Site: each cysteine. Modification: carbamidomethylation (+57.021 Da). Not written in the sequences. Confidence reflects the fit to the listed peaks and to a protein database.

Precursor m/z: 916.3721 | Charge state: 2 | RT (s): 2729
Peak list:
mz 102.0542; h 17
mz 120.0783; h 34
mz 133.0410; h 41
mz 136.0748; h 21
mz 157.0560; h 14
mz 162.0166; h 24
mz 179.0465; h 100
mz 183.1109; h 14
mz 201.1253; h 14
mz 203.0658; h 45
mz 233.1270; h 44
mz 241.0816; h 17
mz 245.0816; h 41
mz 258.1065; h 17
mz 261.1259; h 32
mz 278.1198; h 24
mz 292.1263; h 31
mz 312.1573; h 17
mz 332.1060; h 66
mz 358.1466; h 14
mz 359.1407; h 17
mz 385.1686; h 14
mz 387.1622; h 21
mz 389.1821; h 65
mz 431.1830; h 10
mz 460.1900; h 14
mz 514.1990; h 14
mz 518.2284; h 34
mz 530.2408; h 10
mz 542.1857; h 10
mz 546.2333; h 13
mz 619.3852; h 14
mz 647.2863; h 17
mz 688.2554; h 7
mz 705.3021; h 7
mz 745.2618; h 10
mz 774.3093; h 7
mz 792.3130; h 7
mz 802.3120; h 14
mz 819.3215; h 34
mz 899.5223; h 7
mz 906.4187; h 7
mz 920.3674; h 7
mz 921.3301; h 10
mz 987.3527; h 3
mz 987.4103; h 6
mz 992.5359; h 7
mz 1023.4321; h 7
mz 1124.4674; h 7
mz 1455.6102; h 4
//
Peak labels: 179.0465 (y_1 +C), 278.1198 (y_2 +V), 203.0658 (b_2 +SD), 332.1060 (b_3 +E), 431.1830 (b_4 +V), 792.3130 (b_7 +TPY), 920.3674 (b_8 +Q), 514.1990 (b_5-H2O), 774.3093 (b_7-H2O), 389.1821 (internal PYQ), 102.0542 (imm(E)), 120.0783 (imm(F)), 133.0410 (imm(C(cam))), 136.0748 (imm(Y))
Ranked matches: {"SDEVTPYQEEGDFGVC": "90%"}
Error: +2.3 ppm | Bonds covered: 7 of 15 | Neutral mass: 1830.730 Da | Stretches of unproven order: S1-D2, T5-Y7, E9-G14

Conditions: Phosphoproteomic-style LC-MS/MS runs of what is probably Klebsiella pneumoniae, with peptides enriched by hydroxy acid-modified metal oxide chromatography (HAMMOC). Runs include enriched samples, a precipitate fraction and a magA-labelled sample set, each in duplicate. The protease used was trypsin.